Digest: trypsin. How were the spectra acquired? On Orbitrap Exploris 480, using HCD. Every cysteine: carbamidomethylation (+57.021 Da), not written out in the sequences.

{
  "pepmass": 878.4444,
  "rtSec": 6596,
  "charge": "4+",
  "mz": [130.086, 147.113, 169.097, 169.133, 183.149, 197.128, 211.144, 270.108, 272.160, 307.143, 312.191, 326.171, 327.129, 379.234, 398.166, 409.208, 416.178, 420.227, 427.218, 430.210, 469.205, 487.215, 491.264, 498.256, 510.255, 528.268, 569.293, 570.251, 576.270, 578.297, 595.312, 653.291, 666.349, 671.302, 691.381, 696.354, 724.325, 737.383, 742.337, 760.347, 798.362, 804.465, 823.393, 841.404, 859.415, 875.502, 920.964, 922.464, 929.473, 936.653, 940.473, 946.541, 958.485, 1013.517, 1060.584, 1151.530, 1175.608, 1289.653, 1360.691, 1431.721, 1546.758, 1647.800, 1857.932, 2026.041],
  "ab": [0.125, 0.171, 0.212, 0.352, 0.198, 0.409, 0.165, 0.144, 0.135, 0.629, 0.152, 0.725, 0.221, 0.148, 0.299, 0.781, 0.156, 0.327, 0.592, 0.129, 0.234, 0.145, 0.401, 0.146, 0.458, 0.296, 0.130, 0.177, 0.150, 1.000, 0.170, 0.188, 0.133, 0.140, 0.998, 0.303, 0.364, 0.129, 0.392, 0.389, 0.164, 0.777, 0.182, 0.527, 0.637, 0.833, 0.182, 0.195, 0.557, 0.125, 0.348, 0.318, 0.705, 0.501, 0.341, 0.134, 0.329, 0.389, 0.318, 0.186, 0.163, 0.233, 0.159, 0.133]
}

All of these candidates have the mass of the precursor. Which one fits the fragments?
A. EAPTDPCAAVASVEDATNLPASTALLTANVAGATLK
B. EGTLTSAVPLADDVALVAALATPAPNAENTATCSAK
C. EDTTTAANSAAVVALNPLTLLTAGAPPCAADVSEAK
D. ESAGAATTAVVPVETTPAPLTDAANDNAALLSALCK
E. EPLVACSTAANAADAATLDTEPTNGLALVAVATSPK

D fits best. Looking at matched b and y ions, we get 1 for A, 1 for B, 1 for C, 25 for D and 1 for E.

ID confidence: very high
Explained peaks:
130.086,y(1)-NH3+
147.113,y(1)+
169.097,int(PA)
169.133,int(VP-CO)
183.149,int(PL-CO)
197.128,int(VP)
211.144,int(PL)
270.108,b(3)-H2O+
272.160,int(TAV)
307.143,y(2)+
312.191,int(PLT)
326.171,int(PVE)
327.129,b(4)-H2O+
379.234,int(PAPL)
398.166,b(5)-H2O+
416.178,b(5)+
420.227,y(3)+
427.218,int(PVET)
469.205,b(6)-H2O+
487.215,b(6)+
491.264,y(4)+
498.256,int(PLTDA)
528.268,int(PVETT)
569.293,int(PLTDAA)
570.251,b(7)-H2O+
578.297,y(5)+
595.312,int(PAPLTD)
671.302,b(8)-H2O+
691.381,y(6)+
742.337,b(9)-H2O+
760.347,b(9)+
804.465,y(7)+
841.404,b(10)-H2O+
859.415,b(10)+
875.502,y(8)+
920.964,y(18)-NH3++
929.473,y(18)++
940.473,b(11)-H2O+
946.541,y(9)+
958.485,b(11)+
1013.517,y(20)++
1060.584,y(10)+
1175.608,y(11)+
1289.653,y(12)+
1360.691,y(13)+
1431.721,y(14)+
1546.758,y(15)+
1647.800,y(16)+
1857.932,y(18)+
2026.041,y(20)+